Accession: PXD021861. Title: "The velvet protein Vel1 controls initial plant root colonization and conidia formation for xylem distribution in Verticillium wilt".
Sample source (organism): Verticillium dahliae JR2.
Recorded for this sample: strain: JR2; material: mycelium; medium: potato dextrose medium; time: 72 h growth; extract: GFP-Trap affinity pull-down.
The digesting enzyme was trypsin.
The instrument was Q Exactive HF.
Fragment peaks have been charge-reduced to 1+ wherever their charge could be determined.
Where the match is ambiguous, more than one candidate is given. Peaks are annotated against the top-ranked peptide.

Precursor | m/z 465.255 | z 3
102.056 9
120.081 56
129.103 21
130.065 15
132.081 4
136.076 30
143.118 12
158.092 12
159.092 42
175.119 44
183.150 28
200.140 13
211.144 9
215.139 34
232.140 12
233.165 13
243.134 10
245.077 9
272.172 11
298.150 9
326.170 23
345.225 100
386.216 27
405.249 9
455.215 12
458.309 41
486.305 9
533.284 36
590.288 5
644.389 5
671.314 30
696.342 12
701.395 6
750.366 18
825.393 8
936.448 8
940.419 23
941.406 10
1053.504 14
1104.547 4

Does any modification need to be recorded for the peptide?
None.

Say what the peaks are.
175.119 is y1, 345.225 is y3, 458.309 is y4, 644.389 is y5, 405.249 is b3, 750.366 is b6, 936.448 is b7, 158.092 is y1-NH3, 102.056 is imm E, 136.076 is imm Y, 159.092 is imm W

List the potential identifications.
KLYTEDWIGLR
P(correct): 99%
Alternatives: none found

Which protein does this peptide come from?
Palmitoyl-protein thioesterase 1 (BJF96_g3538, A0AA44WLN8), residues 268 to 278 (shared; other genes: 1).

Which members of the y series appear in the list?
y1, y3, y4 and y5.